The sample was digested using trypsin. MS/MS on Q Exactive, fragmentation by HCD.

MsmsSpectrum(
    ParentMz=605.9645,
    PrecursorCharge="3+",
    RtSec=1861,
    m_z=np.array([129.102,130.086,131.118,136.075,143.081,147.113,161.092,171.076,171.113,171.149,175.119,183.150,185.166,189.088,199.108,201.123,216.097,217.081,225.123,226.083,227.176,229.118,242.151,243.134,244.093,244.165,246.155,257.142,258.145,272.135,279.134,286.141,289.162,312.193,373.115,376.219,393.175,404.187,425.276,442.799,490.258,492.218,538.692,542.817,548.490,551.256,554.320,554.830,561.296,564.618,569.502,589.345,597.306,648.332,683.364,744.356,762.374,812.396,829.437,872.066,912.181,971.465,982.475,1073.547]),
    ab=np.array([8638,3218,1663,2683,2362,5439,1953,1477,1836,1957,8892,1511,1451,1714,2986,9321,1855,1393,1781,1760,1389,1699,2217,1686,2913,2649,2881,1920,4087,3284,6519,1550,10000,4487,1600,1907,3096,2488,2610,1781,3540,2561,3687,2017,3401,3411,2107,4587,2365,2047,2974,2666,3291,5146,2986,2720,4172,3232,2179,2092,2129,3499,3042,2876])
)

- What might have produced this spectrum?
  TPIIEEEQNNSANTQK (prob. 99%)

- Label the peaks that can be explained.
  129.10 -> y1-H2O; 130.09 -> y1-NH3; 147.11 -> y1; 171.11 -> a2; 199.11 -> b2; 258.15 -> y2-NH3; 312.19 -> b3; 376.22 -> y3; 425.28 -> b4; 490.26 -> y4; 554.32 -> b5; 561.30 -> y5; 648.33 -> y6; 683.36 -> b6; 762.37 -> y7

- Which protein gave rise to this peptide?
  Oxidation resistance protein 1 (Oxr1, Q4KMM3), residues 44 to 59.

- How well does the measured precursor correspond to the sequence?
  Calculated m/z 605.9622 implies an error of +3.9 ppm.